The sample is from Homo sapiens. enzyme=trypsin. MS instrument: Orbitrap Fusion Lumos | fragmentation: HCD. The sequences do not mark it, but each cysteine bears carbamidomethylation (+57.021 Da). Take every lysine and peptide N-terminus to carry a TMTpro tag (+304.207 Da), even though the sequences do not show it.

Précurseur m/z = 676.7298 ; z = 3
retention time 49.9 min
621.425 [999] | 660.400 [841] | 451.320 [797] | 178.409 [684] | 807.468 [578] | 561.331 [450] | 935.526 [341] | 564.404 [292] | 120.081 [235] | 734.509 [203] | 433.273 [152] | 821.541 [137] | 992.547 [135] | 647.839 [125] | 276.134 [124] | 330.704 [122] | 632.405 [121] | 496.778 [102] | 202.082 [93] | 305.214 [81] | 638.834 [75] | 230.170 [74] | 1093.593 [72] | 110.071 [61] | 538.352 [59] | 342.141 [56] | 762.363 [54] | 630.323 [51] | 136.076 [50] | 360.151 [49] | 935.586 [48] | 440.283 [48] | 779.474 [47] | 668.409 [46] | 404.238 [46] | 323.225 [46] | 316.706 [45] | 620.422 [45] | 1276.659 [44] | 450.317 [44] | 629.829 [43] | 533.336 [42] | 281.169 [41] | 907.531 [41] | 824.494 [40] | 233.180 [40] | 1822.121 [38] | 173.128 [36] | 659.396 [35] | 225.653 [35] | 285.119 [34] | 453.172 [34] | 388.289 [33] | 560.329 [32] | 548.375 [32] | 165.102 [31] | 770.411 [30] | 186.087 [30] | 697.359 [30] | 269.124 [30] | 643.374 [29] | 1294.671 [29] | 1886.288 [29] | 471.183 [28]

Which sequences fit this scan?
QQVFQGTNSLGLK (confidence 99%)

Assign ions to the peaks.
- immonium F, 120.081
- internal QG, 186.087
- internal NS, 202.082
- internal FQ, 276.134
- tag ion, 305.214
- internal GTNS, 360.151
- b1, 433.273
- y1, 451.320
- a2, 533.336
- b2, 561.331
- y2, 564.404
- y3, 621.425
- a3, 632.405
- b3-17, 643.374
- b3, 660.400
- y4, 734.509
- a4, 779.474
- b4, 807.468
- y5, 821.541
- a5, 907.531
- b5, 935.526
- y6, 935.586
- b6, 992.547
- b7, 1093.593
- b9-18, 1276.659
- b9, 1294.671

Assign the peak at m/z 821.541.
That peak, m/z 821.541, is y5: the last 5 residues (SLGLK), charge 1+.

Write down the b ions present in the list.
b1, b2, b3, b4, b5, b6, b7 and b9.

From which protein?
Nuclear receptor coactivator 3 (NCOA3, Q9Y6Q9), residues 828 to 840.